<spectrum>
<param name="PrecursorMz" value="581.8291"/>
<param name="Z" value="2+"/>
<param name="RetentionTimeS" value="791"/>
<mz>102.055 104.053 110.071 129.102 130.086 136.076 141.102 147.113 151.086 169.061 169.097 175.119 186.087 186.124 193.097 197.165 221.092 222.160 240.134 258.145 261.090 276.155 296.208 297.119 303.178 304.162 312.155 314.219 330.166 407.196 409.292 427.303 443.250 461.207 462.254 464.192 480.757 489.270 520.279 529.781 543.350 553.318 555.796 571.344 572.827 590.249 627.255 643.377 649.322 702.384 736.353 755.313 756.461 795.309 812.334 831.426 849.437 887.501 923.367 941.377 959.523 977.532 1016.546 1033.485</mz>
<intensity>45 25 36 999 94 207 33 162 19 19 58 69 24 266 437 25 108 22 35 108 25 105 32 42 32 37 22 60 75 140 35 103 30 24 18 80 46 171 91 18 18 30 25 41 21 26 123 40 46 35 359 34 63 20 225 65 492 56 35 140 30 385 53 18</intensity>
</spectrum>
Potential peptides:
* GKKLSEIMEK (confidence 99%)
Mods: none
Chemical formula: C50H91N13O16S
Error: +0.8 ppm
Bonds covered: 9 of 9
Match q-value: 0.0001
Observed mass: 1161.644 Da
Assigned peaks: imm E at 102.055 | imm M at 104.053 | y1-H2O at 129.102 | y1-NH3 at 130.086 | y1 at 147.113 | b2-NH3 at 169.097 | b2 at 186.124 | y2-H2O at 258.145 | internal ME at 261.090 | y2 at 276.155 | b3-H2O at 296.208 | internal LSE-H2O at 312.155 | b3 at 314.219 | internal LSE at 330.166 | y3 at 407.196 | b4-H2O at 409.292 | b4 at 427.303 | internal LSEI at 443.250 | internal SEIM at 461.207 | y8-NH3++ at 480.757 | y8++ at 489.270 | y4 at 520.279 | y9++ at 553.318 | p-H2O++ at 572.827 | b6 at 643.377 | y5 at 649.322 | y6 at 736.353 | b7 at 756.461 | y7-H2O at 831.426 | y7 at 849.437 | b8 at 887.501 | y8-H2O at 959.523 | y8 at 977.532 | b9 at 1016.546
Looks chimeric with: GYEGQYC[Carbamidomethyl]ER (2+), giving y1 at 175.119 | b2 at 221.092 | y2 at 304.162 | y3 at 464.192 | y4 at 627.255 | y5 at 755.313 | y6 at 812.334 | y7 at 941.377

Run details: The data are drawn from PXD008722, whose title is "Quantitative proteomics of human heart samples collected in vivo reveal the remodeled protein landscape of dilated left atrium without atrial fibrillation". The biological material was derived from Homo sapiens. Sample conditions: material: right atrium biopsy; clinical group: mitral valve regurgitation; fraction: 7. Proteolytic enzyme: trypsin. Mass spectrometer: Q Exactive. Fragmentation method: HCD.